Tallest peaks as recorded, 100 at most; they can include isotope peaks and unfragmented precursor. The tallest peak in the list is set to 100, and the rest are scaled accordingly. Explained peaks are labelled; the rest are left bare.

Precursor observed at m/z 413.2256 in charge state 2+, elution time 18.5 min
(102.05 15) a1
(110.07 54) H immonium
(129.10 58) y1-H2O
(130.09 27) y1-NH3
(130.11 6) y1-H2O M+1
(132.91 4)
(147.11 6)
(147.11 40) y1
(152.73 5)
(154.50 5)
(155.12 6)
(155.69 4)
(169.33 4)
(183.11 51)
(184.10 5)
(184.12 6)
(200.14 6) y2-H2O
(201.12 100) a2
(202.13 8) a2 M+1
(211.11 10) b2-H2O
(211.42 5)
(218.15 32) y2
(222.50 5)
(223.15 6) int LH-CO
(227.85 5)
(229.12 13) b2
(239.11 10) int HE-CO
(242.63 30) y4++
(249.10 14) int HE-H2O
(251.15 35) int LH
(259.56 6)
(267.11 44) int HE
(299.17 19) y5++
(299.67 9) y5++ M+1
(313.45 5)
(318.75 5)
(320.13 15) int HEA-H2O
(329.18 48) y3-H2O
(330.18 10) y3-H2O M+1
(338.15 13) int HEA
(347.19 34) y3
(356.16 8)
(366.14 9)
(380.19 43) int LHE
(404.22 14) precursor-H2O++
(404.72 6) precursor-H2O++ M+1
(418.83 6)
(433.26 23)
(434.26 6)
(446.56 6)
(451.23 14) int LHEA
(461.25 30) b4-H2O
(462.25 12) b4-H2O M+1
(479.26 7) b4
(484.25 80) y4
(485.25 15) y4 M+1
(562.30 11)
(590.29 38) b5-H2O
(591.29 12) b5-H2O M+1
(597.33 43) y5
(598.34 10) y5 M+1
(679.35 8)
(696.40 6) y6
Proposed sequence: EVLHEAK
Posterior probability: 99%
PTMs: none; Calculated mass: 824.4392 Da; Cleavages seen: 6 of 6; Neutral mass: 824.437 Da; Residues the ladder does not order: none

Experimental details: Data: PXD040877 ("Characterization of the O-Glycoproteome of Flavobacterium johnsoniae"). The sample was taken from Flavobacterium johnsoniae UW101. Conditions of this sample: strain: UW101; extract: SDS-PAGE gel bands, trypsin digest. Peptides were produced with trypsin as the protease. Mass spectrometer: Orbitrap Fusion Lumos.